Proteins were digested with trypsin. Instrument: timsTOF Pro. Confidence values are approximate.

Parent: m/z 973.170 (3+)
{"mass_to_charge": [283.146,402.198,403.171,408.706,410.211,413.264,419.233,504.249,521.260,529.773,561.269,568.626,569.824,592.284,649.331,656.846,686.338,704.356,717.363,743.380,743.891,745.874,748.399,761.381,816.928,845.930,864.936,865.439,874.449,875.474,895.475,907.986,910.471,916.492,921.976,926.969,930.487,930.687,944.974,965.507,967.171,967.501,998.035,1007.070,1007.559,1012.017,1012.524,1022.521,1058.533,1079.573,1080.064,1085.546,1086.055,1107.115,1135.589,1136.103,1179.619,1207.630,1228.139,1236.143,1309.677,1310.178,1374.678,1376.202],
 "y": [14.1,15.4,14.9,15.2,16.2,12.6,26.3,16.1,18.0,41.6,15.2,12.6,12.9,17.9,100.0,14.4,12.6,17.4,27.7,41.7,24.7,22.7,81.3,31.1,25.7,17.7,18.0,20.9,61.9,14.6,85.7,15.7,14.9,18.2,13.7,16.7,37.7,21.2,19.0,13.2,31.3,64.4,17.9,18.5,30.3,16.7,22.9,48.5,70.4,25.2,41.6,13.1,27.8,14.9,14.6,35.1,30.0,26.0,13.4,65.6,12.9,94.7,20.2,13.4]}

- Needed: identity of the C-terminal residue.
  Lysine, written K.

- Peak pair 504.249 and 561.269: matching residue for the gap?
  Between the peaks lies a gap of 57.020, matching glycine (G), for which the residue mass is 57.021.

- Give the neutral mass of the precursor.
  2916.488 Da, obtained as 3 × (m/z − 1.00728).

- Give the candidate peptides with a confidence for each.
  1) GLEFGGSLIRPEATGFGGLYFVNQM[Oxidation]LK, very high

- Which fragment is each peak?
  649.33: y5; 748.40: y6 +V; 895.48: y7 +F; 1058.53: y8 +Y; 529.77: y8(2+); 1022.52: y18(2+); 1135.59: y20(2+) +LI; 1207.63: y22(2+) +GS; 1236.14: y23(2+) +G; 1309.68: y24(2+) +F; 504.25: b5; 561.27: b6 +G; 761.38: b8 +SL; 743.38: b15(2+); 816.93: b16(2+) +F; 930.49: b19(2+) +GGL; 1012.02: b20(2+) +Y; 1085.55: b21(2+) +F; 521.26: y8-NH3(2+); 864.94: b18-H2O(2+); 865.44: b18-NH3(2+); 921.98: b19-NH3(2+); 967.17: prec-H2O(3+); 967.50: prec-NH3(3+); 1012.52: b20(2+) isotope; 1086.06: b21(2+) isotope